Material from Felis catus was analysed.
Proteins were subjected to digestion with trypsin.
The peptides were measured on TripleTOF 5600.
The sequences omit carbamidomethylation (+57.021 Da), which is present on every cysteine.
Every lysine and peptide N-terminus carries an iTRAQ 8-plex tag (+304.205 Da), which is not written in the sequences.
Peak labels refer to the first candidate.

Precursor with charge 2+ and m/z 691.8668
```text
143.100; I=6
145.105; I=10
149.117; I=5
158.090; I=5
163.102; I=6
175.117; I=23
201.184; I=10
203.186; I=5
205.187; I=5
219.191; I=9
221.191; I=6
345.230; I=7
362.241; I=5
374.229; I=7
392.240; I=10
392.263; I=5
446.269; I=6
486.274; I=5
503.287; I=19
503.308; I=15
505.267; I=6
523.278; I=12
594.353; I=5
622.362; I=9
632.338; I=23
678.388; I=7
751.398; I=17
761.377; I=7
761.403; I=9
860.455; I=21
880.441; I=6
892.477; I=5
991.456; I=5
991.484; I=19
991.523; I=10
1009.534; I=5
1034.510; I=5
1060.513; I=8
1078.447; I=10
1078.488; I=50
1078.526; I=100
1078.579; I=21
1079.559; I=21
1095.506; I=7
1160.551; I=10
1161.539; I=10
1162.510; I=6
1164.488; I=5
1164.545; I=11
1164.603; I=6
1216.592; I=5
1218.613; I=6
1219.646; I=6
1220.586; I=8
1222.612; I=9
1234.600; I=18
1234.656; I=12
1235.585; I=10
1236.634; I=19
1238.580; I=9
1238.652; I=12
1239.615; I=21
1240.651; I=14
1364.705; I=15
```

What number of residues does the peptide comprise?
Peptide length = 10 residues.

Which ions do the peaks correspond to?
  158.090 y1-NH3
  175.117 y1
  345.230 y3
  392.240 b1
  446.269 y4
  486.274 y5-NH3
  503.287 y5
  505.267 b2-H2O
  523.278 b2
  594.353 a3
  622.362 b3
  632.338 y6
  751.398 b4
  761.377 y7
  860.455 y8
  880.441 b5
  991.484 y9

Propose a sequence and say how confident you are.
SMVEEGTGLR - very strong

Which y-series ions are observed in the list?
y1, y3, y4, y5, y6, y7, y8 and y9.

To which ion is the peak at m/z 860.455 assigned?
Peak at m/z 860.455, assigned y8: the last 8 residues (VEEGTGLR), charge 1+.

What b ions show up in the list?
b1, b2, b3, b4 and b5.

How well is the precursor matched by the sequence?
The calculated m/z is 691.8662, so the error is +0.9 ppm.